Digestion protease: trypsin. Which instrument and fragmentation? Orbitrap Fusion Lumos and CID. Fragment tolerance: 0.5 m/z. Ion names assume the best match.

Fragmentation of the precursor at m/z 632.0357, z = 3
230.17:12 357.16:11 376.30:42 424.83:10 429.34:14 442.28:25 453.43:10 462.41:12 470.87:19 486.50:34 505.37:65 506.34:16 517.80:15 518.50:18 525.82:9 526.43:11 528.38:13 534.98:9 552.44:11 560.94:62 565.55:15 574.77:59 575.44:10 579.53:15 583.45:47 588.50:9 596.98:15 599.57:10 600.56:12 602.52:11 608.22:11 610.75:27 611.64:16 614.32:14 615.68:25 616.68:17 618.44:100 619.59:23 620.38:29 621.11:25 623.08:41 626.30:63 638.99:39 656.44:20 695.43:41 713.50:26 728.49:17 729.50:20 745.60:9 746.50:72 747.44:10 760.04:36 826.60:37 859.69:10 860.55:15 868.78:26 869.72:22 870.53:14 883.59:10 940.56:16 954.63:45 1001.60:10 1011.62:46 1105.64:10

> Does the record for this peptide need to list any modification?
Yes, it carries a TMT 6/10/11-plex tag on the N-terminus and a TMT 6/10/11-plex tag on K13.

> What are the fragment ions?
376.30 y(1) +K[+229.1629] | 505.37 y(2) +E | 618.44 y(3) +L | 746.50 y(4) +Q | 883.59 y(5) +H | 442.28 y(5)++ | 940.56 y(6) +G | 470.87 y(6)++ | 534.98 y(7)++ +Q | 429.34 b(2) +[+229.1629]-AQ | 528.38 b(3) +V | 656.44 b(4) +Q | 713.50 b(5) +G | 826.60 b(6) +L | 954.63 b(7) +Q | 1011.62 b(8) +G | 574.77 b(9)++ +H | 638.99 b(10)++ +Q | 760.04 b(12)++ +LE | 728.49 y(4)-H2O | 729.50 y(4)-NH3 | 695.43 b(11)++ or b(5)-H2O | 626.30 precursor-H2O+++ | 619.59 y(3) isotope | 747.44 y(4) isotope

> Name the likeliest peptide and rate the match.
[+229.1629]-AQVQGLQGHQLEK[+229.1629]
Conf.: 0.99
Other possibilities: nothing close

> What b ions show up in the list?
b2, b3, b4, b5, b6, b7, b8, b9, b10 and b12.

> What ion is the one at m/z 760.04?
Assignment for m/z 760.04: b(12)++, i.e. the first 12 residues (AQVQGLQGHQLE), charge 2+.

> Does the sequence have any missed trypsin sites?
No missed cleavages.

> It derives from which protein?
Rho GTPase-activating protein 31 (ARHGAP31, Q2M1Z3), residues 929 to 941.